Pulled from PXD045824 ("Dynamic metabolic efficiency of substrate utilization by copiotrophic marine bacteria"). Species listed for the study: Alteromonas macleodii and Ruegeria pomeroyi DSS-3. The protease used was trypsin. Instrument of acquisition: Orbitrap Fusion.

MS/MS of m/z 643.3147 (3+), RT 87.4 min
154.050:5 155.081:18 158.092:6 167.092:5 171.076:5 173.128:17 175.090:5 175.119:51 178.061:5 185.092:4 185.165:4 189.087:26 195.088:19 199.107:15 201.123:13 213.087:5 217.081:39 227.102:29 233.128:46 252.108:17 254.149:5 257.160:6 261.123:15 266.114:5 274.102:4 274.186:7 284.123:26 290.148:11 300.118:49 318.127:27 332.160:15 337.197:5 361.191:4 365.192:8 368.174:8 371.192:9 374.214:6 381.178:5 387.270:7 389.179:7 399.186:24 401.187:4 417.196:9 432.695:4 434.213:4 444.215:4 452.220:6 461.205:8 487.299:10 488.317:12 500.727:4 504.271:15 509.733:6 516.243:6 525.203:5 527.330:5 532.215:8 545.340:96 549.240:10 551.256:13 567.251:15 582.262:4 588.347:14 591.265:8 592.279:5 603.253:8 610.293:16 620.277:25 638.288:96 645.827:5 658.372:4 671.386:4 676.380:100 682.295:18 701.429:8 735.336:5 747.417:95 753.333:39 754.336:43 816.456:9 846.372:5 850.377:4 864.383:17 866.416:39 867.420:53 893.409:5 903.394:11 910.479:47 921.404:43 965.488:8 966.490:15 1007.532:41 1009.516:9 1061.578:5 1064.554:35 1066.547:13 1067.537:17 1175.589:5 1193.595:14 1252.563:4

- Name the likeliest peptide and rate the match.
  GHGLSDAPEGPYAMGTLVR [confident]

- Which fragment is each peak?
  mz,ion
676.380,y6
545.340,y5
638.288,b7
747.417,y7
867.420,y17++
175.119,y1
910.479,y8
233.128,PY-CO internal
921.404,b10
1007.532,y9
1064.554,y10
227.102,PE internal
284.123,DAP internal
620.277,b7-H2O
195.088,b2
155.081,GP internal
864.383,b9
173.128,LS-CO internal
252.108,b3
610.293,a7
567.251,b6
261.123,PY internal
332.160,PYA internal
199.107,PE-CO internal
504.271,y9++
1193.595,y11
201.123,LS internal
488.317,y4
903.394,b10-H2O
549.240,b6-H2O
365.192,b4
461.205,b10++
368.174,b8++
591.265,b12++
387.270,y3
389.179,GPYA internal
274.186,y2
509.733,b11++
452.220,b5
257.160,y2-NH3
374.214,y7++
158.092,y1-NH3
381.178,PEGP internal
337.197,a4
846.372,b9-H2O
1175.589,y11-H2O
645.827,y12++
893.409,a10
735.336,b8
527.330,y5-H2O
167.092,a2
432.695,b9++
274.102,SDA internal
658.372,y6-H2O
582.262,b12-H2O++
1252.563,b13
500.727,b11-H2O++
434.213,b5-H2O
Probable second peptide in the scan: SETVIAMNFDR/2 at m/z 641.81, with b2 217.081, b3 318.127, b4 417.196, y4 551.256, y5 682.295, y6 753.333, y7 866.416, y8 965.488